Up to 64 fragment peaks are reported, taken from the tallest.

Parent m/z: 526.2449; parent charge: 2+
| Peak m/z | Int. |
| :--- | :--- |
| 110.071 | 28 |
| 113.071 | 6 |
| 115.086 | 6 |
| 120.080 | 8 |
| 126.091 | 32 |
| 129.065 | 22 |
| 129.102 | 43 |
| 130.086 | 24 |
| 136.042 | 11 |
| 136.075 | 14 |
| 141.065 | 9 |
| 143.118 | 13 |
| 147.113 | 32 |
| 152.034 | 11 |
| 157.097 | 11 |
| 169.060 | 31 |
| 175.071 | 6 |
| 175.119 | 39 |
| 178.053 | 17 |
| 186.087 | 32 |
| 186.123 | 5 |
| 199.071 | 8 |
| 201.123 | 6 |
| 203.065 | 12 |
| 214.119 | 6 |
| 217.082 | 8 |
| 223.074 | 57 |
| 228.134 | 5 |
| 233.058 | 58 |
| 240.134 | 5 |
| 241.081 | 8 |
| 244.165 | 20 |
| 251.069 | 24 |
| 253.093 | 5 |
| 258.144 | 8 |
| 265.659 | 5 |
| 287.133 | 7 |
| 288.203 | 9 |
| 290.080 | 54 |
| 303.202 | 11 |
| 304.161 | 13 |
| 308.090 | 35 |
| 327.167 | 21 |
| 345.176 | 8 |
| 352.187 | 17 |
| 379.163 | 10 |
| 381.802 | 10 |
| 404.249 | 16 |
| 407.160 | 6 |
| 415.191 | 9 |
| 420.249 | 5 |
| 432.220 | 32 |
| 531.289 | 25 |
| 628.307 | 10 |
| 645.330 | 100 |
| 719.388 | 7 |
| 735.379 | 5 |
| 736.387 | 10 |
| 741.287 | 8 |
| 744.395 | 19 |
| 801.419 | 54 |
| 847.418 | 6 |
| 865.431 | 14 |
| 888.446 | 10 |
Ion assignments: int. GV-CO at 129.102 | a1 at 136.042 | int. GV at 157.097 | y1 at 175.119 | int. VN-CO at 186.123 | int. VN at 214.119 | a2 at 223.074 | int. VQ at 228.134 | b2-H2O at 233.058 | b2 at 251.069 | y2-NH3 at 287.133 | b3-H2O at 290.080 | y2 at 304.161 | b3 at 308.090 | a4 at 379.163 | b4 at 407.160 | y3-NH3 at 415.191 | y3 at 432.220 | y4 at 531.289 | y5-NH3 at 628.307 | y5 at 645.330 | y6 at 744.395 | y7 at 801.419 | y8 at 888.446
Likeliest peptide: M[Dioxidation]SGVNVQER
Chance of being right: 90%
Close rivals: nothing close
Mods: dioxidation on M1; Monoisotopic mass: 1050.4764 Da; Explained intensity: 55%; Bond coverage: 8 of 8; Neutral mass: 1050.475 Da; Order taken from the database: none

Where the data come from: Proteolysis: trypsin. Acquisition details: instrument Q Exactive, fragmentation HCD.